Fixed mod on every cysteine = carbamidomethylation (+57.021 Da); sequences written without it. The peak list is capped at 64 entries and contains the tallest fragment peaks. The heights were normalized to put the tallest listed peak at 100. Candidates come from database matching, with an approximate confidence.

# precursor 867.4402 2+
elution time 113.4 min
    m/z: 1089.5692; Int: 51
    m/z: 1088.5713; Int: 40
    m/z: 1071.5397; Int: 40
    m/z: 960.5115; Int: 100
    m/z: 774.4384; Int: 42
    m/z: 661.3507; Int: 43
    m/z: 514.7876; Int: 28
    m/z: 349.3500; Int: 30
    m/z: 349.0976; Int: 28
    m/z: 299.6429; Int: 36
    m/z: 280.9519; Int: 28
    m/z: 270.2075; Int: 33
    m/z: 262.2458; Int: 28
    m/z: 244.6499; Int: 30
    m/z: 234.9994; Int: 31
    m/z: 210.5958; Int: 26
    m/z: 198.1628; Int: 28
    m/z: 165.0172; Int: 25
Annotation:
y(6) 661.3507
y(7) +L 774.4384
y(8) +W 960.5115
y(9) +Q 1088.5713
y(9)-NH3 1071.5397
y(9) iso1 1089.5692
Plausible peptides:
#1 DTTNTIQWLGQESLK (prob. 90%)
Modified residues: none
Molecular formula: C75H120N20O27
Calculated mass: 1732.8632 Da
Intensity explained: 47%
Protein: Histidine ammonia-lyase (HAL, A0A671U271)
Location: 19-33
Taxon: Sparus aurata

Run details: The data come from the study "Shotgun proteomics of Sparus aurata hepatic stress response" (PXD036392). Species: Sparus aurata. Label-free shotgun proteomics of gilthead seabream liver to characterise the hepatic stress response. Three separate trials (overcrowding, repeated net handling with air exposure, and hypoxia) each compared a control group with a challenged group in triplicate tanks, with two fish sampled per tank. Recorded for this sample: material: liver; trial: net handling; time: 45 days. The protease here was trypsin. Which instrument? Q Exactive.